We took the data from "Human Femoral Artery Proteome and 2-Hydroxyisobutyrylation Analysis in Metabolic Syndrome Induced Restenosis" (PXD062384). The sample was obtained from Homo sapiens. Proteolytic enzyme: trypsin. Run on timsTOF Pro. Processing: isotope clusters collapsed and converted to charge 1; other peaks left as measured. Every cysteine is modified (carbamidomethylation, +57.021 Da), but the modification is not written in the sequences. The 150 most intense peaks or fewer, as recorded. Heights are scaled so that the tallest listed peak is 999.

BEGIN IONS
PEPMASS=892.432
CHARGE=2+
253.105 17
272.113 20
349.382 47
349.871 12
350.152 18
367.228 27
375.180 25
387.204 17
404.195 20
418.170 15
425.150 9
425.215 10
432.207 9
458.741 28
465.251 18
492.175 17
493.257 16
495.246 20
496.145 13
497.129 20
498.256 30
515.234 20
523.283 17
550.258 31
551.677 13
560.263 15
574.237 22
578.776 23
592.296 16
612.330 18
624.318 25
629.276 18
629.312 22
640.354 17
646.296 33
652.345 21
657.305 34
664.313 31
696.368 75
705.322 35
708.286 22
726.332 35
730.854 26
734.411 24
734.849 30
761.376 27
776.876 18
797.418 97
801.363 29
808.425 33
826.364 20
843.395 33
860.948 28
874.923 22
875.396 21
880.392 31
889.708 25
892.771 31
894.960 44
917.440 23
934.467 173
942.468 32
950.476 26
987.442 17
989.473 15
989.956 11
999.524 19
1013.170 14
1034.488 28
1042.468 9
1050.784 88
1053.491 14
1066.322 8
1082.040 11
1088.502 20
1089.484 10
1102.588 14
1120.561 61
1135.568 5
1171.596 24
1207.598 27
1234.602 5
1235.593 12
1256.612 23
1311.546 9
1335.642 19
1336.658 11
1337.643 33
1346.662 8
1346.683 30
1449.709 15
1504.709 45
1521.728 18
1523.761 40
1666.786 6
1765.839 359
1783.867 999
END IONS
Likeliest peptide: VYWTNWHTGTISYR
ID confidence: 99%
Not ruled out: none found
Modified residues: none
Formula: C84H114N22O22
Intensity explained: 46%
Bond coverage: 8 of 13
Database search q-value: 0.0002
Protein: Prolow-density lipoprotein receptor-related protein 1 (LRP1, Q07954)
Protein positions: 3914-3927
Precursor neutral mass: 1782.849 Da
Order taken from the database: V1-Y2, G9-I11, S12-R14
Ions assigned: 425.215 = y3, 458.741 = y8-H2O++, 550.258 = b4, 646.296 = b5-H2O, 664.313 = b5, 696.368 = y6, 761.376 = y12++, 797.418 = y7, 917.440 = y8-NH3, 934.467 = y8, 987.442 = b7, 1088.502 = b8, 1120.561 = y9, 1234.602 = y10, 1335.642 = y11, 1504.709 = y12-NH3, 1521.728 = y12, 1666.786 = y13-H2O, 1783.867 = precursor